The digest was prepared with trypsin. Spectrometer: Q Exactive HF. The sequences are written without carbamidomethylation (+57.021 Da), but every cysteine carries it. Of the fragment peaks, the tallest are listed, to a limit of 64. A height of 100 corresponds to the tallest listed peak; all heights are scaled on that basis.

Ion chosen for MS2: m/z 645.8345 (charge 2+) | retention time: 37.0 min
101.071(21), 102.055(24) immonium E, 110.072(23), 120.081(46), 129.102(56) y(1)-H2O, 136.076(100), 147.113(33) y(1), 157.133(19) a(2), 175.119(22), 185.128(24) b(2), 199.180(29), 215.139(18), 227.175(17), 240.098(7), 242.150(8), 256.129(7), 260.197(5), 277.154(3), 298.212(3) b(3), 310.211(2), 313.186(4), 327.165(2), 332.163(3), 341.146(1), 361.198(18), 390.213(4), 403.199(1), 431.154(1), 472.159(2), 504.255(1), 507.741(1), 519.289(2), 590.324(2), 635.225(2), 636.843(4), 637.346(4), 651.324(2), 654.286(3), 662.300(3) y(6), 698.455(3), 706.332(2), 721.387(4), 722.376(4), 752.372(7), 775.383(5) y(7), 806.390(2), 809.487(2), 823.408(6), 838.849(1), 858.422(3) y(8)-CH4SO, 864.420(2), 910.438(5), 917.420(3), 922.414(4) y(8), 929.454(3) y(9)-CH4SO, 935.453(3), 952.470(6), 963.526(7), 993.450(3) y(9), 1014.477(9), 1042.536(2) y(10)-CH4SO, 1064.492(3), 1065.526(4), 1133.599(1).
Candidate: IALAM(ox)IEDAEAK
Probability: 99%
Modifications: oxidation on M5 | Molecular formula: C55H95N13O20S | Calculated mass: 1289.6537 Da | Mass error: +0.6 ppm | Backbone bonds with an ion: 6 of 11 | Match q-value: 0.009 | Measured neutral mass: 1289.654 Da | Order not shown by the fragments: I1-A2, E7-A11